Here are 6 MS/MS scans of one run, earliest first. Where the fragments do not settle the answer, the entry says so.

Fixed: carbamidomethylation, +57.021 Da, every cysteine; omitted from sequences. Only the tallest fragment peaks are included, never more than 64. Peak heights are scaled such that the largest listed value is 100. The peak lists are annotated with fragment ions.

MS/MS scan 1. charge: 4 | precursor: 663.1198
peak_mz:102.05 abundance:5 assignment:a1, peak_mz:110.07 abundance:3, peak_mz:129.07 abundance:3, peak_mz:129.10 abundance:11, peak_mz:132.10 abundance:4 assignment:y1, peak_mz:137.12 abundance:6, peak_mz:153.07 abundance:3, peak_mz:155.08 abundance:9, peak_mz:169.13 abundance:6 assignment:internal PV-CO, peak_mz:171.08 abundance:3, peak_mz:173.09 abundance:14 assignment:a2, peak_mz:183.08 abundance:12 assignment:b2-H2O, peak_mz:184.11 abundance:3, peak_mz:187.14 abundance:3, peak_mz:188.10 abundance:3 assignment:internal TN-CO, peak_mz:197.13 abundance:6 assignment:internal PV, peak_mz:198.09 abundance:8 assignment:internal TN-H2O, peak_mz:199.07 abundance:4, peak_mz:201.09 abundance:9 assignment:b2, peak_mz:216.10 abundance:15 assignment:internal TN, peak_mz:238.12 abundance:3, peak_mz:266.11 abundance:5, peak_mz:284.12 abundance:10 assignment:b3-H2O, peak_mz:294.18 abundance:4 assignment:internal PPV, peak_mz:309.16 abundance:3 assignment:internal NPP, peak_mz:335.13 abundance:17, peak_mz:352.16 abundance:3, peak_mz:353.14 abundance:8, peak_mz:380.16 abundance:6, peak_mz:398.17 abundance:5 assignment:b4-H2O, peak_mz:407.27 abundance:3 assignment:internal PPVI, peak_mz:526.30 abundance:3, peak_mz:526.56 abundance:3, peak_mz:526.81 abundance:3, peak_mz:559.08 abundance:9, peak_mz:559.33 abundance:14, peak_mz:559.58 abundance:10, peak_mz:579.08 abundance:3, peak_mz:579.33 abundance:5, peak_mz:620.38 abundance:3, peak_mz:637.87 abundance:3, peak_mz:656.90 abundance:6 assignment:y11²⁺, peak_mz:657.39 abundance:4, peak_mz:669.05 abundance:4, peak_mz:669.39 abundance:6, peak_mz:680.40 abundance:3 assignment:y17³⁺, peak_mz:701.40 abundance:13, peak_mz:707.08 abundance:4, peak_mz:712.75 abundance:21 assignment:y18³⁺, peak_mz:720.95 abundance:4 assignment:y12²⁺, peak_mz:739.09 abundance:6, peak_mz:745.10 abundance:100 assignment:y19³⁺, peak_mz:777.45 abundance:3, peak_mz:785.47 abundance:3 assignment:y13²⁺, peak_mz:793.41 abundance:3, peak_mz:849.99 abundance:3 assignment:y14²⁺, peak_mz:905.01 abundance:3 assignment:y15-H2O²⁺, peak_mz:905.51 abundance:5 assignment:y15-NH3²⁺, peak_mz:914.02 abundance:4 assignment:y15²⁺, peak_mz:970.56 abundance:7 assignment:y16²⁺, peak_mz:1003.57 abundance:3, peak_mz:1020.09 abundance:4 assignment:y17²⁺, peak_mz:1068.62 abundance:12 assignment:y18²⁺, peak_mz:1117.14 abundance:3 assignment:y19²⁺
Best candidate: EATNPPVIQEEKPKKKKKAQEDL via the M+1 peak
Match probability: 0.90

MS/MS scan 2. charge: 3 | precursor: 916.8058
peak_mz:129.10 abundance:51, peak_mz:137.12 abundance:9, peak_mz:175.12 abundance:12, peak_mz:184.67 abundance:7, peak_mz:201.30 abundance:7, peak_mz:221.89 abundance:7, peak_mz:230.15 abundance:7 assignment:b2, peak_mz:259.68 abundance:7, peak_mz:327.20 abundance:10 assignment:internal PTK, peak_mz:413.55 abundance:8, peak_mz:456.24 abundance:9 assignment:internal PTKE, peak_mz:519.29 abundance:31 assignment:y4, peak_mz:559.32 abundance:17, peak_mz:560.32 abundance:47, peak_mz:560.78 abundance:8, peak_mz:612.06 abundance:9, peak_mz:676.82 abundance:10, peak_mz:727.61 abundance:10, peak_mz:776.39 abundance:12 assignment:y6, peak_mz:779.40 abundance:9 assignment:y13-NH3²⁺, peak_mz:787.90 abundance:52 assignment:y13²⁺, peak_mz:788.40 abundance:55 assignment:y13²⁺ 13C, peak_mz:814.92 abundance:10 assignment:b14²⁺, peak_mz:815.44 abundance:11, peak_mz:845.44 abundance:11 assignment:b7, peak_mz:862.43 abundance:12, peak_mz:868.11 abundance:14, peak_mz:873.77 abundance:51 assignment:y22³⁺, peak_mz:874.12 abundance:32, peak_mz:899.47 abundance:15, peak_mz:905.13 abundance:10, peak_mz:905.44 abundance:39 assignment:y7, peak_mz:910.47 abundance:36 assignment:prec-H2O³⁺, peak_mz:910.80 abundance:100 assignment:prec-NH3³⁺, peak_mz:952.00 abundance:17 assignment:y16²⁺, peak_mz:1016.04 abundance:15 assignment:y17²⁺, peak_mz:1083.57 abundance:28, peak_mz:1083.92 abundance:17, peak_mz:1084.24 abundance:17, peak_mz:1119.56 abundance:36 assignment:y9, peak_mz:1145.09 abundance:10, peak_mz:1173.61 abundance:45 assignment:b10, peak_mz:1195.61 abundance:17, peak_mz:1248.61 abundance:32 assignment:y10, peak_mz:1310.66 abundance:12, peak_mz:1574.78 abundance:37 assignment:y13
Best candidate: KTETQEKNTLPTKETIEQEKRSE via the M+1 peak
Match probability: 0.90

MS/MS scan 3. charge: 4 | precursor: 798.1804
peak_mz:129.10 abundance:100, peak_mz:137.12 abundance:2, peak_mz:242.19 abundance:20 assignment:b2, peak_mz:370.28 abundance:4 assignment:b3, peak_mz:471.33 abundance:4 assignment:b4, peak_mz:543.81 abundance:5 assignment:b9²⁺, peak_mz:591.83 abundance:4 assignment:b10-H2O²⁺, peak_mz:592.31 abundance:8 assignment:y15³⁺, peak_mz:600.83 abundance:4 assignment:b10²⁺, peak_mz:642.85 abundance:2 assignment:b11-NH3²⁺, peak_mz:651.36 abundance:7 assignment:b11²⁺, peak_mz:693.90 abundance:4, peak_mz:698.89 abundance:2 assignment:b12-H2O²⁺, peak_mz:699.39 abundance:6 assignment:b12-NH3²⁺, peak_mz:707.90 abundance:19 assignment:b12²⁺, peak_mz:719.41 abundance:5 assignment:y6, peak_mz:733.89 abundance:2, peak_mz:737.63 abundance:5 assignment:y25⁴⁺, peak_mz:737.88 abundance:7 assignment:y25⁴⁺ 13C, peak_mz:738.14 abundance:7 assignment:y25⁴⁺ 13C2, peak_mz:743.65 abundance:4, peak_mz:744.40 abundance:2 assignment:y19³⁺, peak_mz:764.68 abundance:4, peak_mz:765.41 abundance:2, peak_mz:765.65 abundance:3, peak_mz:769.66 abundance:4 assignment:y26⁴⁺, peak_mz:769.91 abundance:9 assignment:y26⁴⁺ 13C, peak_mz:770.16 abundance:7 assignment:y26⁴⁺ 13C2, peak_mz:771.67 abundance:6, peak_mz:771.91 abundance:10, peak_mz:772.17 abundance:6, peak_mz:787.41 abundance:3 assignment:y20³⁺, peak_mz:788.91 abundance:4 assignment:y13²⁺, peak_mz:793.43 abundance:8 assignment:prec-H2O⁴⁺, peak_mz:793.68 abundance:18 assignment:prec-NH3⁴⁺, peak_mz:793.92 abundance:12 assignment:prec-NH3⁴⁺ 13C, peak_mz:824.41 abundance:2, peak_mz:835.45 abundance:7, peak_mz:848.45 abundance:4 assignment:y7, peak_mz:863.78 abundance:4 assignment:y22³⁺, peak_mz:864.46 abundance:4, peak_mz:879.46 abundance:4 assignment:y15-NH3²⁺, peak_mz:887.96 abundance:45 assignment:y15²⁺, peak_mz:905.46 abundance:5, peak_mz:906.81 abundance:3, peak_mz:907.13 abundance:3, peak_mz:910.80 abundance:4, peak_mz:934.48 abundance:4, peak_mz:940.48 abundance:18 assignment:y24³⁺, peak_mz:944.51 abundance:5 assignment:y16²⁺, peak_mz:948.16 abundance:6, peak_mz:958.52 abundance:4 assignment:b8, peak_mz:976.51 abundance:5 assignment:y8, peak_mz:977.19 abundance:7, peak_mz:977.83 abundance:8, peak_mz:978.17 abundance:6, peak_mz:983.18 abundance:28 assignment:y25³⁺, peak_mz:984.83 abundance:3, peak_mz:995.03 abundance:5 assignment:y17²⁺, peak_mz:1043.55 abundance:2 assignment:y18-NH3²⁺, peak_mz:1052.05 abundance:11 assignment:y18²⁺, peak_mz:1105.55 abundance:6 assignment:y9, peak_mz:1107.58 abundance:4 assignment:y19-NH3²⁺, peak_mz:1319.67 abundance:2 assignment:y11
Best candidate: LKKTETQEKNTLPTKETIEQEKRSEIS via the M+1 peak
Match probability: 0.90

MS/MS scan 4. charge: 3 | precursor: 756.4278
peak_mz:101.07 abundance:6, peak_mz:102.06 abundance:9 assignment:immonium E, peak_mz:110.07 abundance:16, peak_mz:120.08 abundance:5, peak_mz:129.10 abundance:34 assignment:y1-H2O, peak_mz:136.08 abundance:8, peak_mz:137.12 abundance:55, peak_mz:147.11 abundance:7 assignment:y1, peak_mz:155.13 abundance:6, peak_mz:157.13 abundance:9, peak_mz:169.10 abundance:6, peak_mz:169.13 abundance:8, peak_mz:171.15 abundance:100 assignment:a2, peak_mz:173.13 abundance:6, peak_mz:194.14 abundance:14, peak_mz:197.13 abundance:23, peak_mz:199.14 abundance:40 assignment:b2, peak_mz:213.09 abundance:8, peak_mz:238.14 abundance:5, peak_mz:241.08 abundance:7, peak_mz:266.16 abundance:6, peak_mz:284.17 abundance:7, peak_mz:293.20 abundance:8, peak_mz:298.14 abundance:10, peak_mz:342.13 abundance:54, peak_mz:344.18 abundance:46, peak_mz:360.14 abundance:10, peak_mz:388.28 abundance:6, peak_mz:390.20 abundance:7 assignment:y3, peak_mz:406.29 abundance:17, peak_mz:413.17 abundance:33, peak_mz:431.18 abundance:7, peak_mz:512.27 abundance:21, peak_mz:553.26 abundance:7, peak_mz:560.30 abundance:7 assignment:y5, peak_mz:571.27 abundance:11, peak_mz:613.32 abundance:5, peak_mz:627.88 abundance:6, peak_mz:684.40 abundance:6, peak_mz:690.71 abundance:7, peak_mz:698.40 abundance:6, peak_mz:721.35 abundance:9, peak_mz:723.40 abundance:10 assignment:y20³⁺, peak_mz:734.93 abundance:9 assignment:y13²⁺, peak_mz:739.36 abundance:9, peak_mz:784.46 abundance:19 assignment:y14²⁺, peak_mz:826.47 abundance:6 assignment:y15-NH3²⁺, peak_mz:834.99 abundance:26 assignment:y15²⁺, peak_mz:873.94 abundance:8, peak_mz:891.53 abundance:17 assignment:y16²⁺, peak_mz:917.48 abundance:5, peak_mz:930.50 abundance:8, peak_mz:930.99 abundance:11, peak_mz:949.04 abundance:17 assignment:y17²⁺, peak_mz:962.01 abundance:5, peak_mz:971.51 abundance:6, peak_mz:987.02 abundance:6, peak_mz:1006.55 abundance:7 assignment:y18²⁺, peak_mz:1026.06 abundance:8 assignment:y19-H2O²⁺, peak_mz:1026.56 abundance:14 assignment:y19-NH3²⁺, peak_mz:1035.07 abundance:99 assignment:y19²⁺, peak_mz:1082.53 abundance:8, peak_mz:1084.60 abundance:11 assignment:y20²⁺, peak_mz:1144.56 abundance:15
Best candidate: VVGDDLTVTNPKRIAKAVNEK
Match probability: 0.99

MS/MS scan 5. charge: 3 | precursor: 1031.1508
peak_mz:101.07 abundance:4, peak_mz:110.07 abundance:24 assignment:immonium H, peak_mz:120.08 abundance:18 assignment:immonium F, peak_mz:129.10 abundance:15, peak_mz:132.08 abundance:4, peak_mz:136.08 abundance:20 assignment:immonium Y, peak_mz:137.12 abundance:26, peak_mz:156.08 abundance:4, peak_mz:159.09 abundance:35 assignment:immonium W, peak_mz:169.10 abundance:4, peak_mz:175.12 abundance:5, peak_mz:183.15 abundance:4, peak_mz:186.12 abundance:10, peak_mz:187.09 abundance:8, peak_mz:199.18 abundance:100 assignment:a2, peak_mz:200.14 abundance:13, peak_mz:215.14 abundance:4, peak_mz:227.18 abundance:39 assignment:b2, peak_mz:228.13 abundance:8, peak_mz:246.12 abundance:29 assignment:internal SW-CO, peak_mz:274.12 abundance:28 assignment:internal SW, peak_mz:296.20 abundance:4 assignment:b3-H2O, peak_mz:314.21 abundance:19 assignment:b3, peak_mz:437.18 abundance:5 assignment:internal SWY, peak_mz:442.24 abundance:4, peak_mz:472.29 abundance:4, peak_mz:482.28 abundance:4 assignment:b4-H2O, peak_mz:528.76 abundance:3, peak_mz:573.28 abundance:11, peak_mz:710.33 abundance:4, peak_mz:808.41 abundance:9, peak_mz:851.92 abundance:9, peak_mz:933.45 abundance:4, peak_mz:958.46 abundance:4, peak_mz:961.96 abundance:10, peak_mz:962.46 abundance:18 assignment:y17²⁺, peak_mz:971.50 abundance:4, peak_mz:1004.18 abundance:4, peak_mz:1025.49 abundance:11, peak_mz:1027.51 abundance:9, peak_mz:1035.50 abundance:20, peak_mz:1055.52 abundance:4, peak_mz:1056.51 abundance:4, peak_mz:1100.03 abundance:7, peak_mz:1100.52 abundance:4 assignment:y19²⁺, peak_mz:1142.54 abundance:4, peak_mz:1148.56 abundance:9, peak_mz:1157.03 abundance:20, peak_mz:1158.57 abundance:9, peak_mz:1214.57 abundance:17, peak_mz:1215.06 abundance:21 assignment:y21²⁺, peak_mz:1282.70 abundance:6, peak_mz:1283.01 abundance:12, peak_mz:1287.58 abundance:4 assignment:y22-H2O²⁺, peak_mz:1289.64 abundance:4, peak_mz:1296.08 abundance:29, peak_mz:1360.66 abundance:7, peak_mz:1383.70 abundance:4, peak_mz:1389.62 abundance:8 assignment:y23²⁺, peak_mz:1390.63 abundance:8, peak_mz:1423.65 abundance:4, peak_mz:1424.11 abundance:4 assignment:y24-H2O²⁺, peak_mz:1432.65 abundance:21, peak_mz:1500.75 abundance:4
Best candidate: LISWYDNEFGYSNRVVDLM(+15.99)AHMASKE
Match probability: 0.30
Competing matches: LISWYDNEFGYSNRVVDLMAHM(+15.99)ASKE (0.30)
The doubt is over which residue is modified.

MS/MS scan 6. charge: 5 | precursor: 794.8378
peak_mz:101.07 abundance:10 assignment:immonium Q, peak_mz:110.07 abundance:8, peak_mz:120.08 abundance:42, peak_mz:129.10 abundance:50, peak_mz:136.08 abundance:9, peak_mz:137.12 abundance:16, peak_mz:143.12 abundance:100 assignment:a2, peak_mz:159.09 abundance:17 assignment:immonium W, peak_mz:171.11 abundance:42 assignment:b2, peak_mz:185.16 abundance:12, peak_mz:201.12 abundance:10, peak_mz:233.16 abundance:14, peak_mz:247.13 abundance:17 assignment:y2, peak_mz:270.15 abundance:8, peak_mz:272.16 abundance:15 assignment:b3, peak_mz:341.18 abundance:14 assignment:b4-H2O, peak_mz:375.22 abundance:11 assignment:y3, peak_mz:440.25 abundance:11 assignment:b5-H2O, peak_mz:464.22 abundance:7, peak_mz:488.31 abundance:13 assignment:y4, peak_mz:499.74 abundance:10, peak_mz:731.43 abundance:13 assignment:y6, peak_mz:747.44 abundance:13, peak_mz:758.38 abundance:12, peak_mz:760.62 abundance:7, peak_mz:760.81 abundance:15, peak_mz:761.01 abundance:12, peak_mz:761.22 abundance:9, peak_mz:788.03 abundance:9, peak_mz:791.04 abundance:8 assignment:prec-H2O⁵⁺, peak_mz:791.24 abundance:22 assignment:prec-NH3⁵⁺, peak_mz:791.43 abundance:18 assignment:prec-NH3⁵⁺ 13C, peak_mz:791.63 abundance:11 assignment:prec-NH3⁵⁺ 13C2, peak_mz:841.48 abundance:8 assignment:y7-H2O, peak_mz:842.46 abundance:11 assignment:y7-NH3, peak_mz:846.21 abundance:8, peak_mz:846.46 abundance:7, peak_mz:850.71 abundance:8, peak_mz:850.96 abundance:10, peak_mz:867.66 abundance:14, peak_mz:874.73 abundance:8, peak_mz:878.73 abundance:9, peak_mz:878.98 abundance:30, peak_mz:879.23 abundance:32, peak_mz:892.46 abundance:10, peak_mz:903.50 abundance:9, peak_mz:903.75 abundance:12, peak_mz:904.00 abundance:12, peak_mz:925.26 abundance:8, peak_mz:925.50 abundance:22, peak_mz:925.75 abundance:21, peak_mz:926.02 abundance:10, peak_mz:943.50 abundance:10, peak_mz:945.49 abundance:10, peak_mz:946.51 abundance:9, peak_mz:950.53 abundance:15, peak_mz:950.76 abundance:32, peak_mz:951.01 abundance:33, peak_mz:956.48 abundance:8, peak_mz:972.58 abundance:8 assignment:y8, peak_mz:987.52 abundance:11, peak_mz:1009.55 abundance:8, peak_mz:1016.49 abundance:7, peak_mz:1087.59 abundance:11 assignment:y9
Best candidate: GLTSVINQKLKDDEVAQLKKSADTLWDIQKDLKDL via the M+1 peak
Match probability: 0.55

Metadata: The sample under study is from Homo sapiens. Experimental condition: material: cell lysate; method: SILAC, Q Exactive; silac pair: MCF-10A vs MCF-7. Fragmentation | HCD.